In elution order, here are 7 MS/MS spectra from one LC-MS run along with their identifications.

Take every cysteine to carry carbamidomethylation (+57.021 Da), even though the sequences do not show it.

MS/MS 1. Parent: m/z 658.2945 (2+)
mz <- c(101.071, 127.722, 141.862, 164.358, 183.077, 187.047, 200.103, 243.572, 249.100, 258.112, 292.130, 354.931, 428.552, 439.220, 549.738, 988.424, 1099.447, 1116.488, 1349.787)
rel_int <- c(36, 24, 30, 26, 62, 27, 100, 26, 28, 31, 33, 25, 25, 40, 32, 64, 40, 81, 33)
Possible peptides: {"AQQYQEEYEK": "90%"}
Mods: none
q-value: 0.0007
Residues the ladder does not order: A1-Q2, Y4-E7, Y8-K10
What each peak is: 101.071: Imm-Q, 183.077: b_2-NH3, 200.103: b_2, 292.130: internal QY, 439.220: y_3, 549.738: y_8-H2O²⁺, 988.424: y_7, 1099.447: y_8-NH3, 1116.488: y_8

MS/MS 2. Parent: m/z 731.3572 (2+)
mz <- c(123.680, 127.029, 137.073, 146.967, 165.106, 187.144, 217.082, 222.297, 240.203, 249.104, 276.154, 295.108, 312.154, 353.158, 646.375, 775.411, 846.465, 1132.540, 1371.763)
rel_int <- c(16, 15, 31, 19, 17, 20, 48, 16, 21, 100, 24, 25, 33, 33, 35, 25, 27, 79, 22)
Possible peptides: {"DTIGDNAEGTIVEK": "90%"}
Mods: none
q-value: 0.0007
Taxon: Physcomitrium patens
Residues the ladder does not order: D1-T2, G4-N6, G9-V12, E13-K14
What each peak is: 217.082: b_2, 276.154: y_2, 312.154: b_3-H2O, 646.375: y_6, 775.411: y_7, 846.465: y_8, 1132.540: y_11

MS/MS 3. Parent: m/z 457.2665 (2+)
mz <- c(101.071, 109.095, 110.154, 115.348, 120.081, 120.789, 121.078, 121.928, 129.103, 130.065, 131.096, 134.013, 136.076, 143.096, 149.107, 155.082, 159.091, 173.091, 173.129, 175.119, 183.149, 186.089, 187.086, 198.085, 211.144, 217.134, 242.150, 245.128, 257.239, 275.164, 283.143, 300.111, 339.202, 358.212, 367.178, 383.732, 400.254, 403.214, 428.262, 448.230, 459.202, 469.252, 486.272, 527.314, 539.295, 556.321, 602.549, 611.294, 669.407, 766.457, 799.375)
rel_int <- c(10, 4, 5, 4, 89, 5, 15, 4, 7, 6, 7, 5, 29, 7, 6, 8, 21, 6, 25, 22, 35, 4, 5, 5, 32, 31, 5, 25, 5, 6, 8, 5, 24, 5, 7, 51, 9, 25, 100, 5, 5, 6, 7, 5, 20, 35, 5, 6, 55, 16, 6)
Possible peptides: {"FPLQPVGR": "99%"}
Mods: none
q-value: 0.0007
Residues the ladder does not order: P5-G7
What each peak is: 101.071: Imm-Q, 120.081: Imm-F, 175.119: y_1, 183.149: internal PL-CO, 211.144: internal PL, 217.134: a_2, 242.150: internal LQ, 245.128: b_2, 339.202: internal PLQ, 358.212: b_3, 383.732: y_7²⁺, 428.262: y_4, 486.272: b_4, 539.295: y_5-NH3, 556.321: y_5, 669.407: y_6, 766.457: y_7

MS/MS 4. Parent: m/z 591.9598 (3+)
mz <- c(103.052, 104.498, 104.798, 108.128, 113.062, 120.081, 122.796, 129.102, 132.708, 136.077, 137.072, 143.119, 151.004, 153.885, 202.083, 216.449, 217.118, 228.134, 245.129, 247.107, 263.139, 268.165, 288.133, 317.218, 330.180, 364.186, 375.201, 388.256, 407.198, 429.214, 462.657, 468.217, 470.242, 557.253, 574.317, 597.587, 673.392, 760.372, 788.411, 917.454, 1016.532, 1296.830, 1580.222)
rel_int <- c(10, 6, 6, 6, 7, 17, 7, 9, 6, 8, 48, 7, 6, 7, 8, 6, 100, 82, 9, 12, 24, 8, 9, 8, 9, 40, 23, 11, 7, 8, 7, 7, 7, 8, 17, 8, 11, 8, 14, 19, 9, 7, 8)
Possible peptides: {"QAGSAAASNVEDVADAAVK": "90%"}
Mods: none
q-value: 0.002
Taxon: Physcomitrium patens
Residues the ladder does not order: Q1-N9, A14-D15, A17-K19
What each peak is: 129.102: y_1-H2O, 317.218: y_3, 388.256: y_4, 468.217: b_6-H2O, 574.317: y_6, 673.392: y_7, 788.411: y_8, 917.454: y_9, 1016.532: y_10

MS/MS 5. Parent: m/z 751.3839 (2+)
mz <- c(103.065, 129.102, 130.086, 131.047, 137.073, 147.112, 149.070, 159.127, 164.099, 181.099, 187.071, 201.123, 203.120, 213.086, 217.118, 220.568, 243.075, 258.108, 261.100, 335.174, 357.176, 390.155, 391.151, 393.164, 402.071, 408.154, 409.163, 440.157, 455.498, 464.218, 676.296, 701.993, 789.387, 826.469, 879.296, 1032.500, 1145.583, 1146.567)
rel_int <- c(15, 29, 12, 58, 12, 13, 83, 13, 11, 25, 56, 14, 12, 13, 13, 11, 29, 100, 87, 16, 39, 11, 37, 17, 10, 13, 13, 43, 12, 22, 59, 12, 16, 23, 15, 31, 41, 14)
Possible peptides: {"DAAVLDKIPDEGMK": "99%"}
Mods: none
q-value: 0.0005
Taxon: Physcomitrium patens
Residues the ladder does not order: D1-A2, D6-K7, P9-D10, G12-M13
What each peak is: 129.102: y_1-H2O, 130.086: y_1-NH3, 147.112: y_1, 187.071: b_2, 213.086: internal PD, 258.108: b_3, 335.174: y_3, 357.176: b_4, 464.218: y_4, 676.296: y_6, 789.387: y_7, 826.469: b_8, 1032.500: y_9, 1145.583: y_10

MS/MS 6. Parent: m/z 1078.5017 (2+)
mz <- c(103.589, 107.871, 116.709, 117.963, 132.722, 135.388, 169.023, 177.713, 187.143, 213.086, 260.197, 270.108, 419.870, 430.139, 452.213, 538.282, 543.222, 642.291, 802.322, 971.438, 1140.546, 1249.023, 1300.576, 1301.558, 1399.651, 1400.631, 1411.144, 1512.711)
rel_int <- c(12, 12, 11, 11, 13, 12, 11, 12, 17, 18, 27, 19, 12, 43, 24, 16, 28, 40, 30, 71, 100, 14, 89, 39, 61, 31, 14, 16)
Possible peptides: {"LTPDGCIVCPSTESTYDLK": "90%"}
Mods: only the fixed ones
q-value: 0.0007
Taxon: Physcomitrium patens
Residues the ladder does not order: L1-T2, P3-C6, P10-T15, Y16-D17, L18-K19
What each peak is: 187.143: a_2, 213.086: internal PD, 260.197: y_2, 270.108: internal PDG, 430.139: internal PDGC, 538.282: y_4, 543.222: internal PDGCI, 642.291: internal PDGCIV, 971.438: y_17²⁺, 1140.546: y_10, 1300.576: y_11, 1399.651: y_12, 1512.711: y_13

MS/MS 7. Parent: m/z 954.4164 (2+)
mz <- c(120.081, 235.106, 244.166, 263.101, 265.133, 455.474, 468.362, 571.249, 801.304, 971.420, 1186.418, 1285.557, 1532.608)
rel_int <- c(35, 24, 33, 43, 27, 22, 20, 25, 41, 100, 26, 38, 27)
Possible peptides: {"FDISCSNLGIDDYCTK": "90%"}
Mods: only the fixed ones
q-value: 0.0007
Taxon: Physcomitrium patens
Residues the ladder does not order: F1-D2, S4-C5, S6-L8, G9-I10, Y13-K16
What each peak is: 120.081: Imm-F, 235.106: a_2, 263.101: b_2, 571.249: y_4, 801.304: y_6, 971.420: y_8, 1285.557: y_11, 1532.608: y_13

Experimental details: This sample is of Physcomitrium patens origin. Sample details: material: protonema; treatment: high light; time: 1 h; mixed genotypes: wild type background (plastid roGFP2 sensor line) and gr1 knockout. Proteolytic enzyme: trypsin. Acquisition: HCD on Q Exactive.